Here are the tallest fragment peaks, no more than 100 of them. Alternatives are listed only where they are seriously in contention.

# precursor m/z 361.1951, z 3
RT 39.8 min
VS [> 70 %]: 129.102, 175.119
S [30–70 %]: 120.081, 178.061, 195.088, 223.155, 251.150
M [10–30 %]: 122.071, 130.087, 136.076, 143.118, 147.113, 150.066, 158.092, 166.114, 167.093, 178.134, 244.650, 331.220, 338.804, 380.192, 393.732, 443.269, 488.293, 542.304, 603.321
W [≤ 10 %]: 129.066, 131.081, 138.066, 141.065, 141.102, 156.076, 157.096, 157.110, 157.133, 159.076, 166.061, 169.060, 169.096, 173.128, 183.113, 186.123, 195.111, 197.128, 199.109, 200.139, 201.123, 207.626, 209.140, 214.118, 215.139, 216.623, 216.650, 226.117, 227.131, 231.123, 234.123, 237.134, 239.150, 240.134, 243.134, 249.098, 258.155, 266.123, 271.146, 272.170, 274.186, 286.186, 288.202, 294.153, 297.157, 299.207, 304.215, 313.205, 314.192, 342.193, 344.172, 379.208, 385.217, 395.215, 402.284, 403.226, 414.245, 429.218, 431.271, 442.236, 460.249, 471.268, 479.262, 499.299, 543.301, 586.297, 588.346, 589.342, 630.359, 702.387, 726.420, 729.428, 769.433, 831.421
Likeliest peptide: HIEVDGQKR, very strong, 99%
Formula: C45H76N16O15
Calculated monoisotopic mass: 1080.5676 Da
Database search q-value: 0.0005
Measured neutral mass: 1080.563 Da
Order not fixed by the main ion series: H1-I2, Q7-K8
Fragment matches:
m/z 175.12: y1
m/z 251.15: b2
m/z 223.16: a2
m/z 488.29: y4
m/z 603.32: y5
m/z 380.19: b3
m/z 158.09: y1-17
m/z 244.65: y4(2+)
m/z 471.27: y4-17
m/z 240.13: b4(2+)
m/z 286.19: y2-17
m/z 207.63: y3-17(2+)
m/z 702.39: y6
m/z 479.26: b4
m/z 414.25: y3-17
m/z 157.11: y1-18
m/z 586.30: y5-17
m/z 431.27: y3

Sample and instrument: Protein cleavage by trypsin. MS2 spectra: HCD, acquired on Q Exactive.